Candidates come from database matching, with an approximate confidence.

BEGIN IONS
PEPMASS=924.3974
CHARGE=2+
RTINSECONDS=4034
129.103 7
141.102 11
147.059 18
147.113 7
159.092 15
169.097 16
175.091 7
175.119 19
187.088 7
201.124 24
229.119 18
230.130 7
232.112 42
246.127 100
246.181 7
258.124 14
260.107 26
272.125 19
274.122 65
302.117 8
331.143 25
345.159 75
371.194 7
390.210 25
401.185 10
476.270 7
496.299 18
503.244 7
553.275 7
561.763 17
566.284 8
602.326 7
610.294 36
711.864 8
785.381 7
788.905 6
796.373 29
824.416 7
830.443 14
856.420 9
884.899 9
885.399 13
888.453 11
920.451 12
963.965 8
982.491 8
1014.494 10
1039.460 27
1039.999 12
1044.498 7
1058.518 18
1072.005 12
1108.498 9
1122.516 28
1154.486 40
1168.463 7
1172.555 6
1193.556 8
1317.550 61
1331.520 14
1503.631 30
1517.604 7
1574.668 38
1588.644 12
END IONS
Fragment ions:
175.119	y1+ +R
390.210	y3+ +SQ
553.275	y4+ +Y
610.294	y5+ +G
796.373	y6+ +W
1039.460	y8+ +NE
1154.486	y9+ +D
1317.550	y10+ +Y
1503.631	y11+ +W
1574.668	y12+ +A
274.122	b2+ +C(pam)V
345.159	b3+ +A
147.059	a1+
246.127	a2+
230.130	int. AW-CO
258.124	int. AW
159.092	W immonium
Best hit: C(pam)VAWYDNEWGYSQR (moderate, 70%)

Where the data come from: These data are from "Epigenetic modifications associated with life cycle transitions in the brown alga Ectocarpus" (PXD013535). Sample origin: Ectocarpus siliculosus. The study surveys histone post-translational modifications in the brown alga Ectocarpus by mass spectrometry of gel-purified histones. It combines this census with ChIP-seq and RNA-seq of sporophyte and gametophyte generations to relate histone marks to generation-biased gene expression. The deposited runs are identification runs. Sample details: strain: Ec32; material: histones from isolated nuclei; extract: acid-extracted histones, SDS-PAGE gel band, protease digest. For digestion, trypsin was used. Mass spectrometer: Q Exactive HF-X. Fragmentation method: HCD.